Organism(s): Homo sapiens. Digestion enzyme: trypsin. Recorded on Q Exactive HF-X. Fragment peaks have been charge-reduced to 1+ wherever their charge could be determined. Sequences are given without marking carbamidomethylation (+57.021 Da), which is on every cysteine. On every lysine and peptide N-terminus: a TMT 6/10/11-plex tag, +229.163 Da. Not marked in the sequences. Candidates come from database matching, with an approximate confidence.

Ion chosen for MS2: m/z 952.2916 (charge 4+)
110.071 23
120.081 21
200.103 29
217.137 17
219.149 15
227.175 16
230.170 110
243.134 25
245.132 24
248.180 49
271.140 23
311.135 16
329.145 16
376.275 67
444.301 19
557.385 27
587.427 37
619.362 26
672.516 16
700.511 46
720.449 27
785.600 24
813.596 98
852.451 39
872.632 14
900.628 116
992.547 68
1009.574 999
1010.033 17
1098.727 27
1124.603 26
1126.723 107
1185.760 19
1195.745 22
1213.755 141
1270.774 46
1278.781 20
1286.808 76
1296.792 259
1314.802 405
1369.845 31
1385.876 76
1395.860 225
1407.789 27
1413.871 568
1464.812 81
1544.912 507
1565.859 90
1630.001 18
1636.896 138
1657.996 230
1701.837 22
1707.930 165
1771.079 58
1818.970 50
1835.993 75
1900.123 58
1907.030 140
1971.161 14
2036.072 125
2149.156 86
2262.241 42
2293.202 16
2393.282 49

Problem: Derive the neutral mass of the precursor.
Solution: 3805.137 Da, i.e. (m/z − 1.00728) × 4.

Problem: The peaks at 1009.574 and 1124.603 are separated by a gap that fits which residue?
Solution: Observed difference: 115.029. Matching residue: aspartate (D). Residue mass: 115.027.

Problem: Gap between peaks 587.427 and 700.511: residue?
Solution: Measured gap 113.084 versus residue mass 113.084: a match to leucine or isoleucine (L/I).

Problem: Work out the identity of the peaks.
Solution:
- y_1 +K, 376.275
- y_3 +NE, 619.362
- y_6 +PHR, 1009.574
- y_7 +D, 1124.603
- y_10 +GII, 1407.789
- y_11 +G, 1464.812
- y_12 +T, 1565.859
- y_13 +A, 1636.896
- y_14 +A, 1707.930
- y_15 +Q, 1835.993
- y_16 +A, 1907.030
- y_17 +E, 2036.072
- y_18 +L, 2149.156
- y_19 +L, 2262.241
- y_20 +M, 2393.282
- b_1 +K, 587.427
- b_2 +L, 700.511
- b_3 +I, 813.596
- b_4 +S, 900.628
- b_6 +PE, 1126.723
- b_7 +S, 1213.755
- b_8 +T, 1314.802
- b_9 +V, 1413.871
- b_10 +M, 1544.912
- b_11 +L, 1657.996
- b_12 +L, 1771.079
- b_13 +E, 1900.123
- b_14 +A, 1971.161
- y_6-NH3, 992.547
- y_15-NH3, 1818.970
- y_17-NH3++, 1010.033
- b_7-H2O, 1195.745
- b_8-H2O, 1296.792
- b_9-H2O, 1395.860
- a_2, 672.516
- a_3, 785.600
- a_4, 872.632
- a_6, 1098.727
- a_7, 1185.760
- a_8, 1286.808
- a_9, 1385.876
- a_11, 1630.001
- int(AQ), 200.103
- int(ML-CO), 217.137
- int(LI), 227.175
- int(LE), 243.134
- int(ML), 245.132
- int(AQA), 271.140
- int(EAQ-H2O), 311.135
- int(EAQ), 329.145
- Imm-H, 110.071
- tag ion, 230.170

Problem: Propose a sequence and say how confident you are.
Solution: {"KLISPESTVMLLEAQAATGGIIDPHRNEK": "99%"}

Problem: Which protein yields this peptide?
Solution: Desmoplakin (DSP, P15924), residues 2038 to 2066.

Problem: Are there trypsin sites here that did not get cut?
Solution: n = 2; after K1 and R26.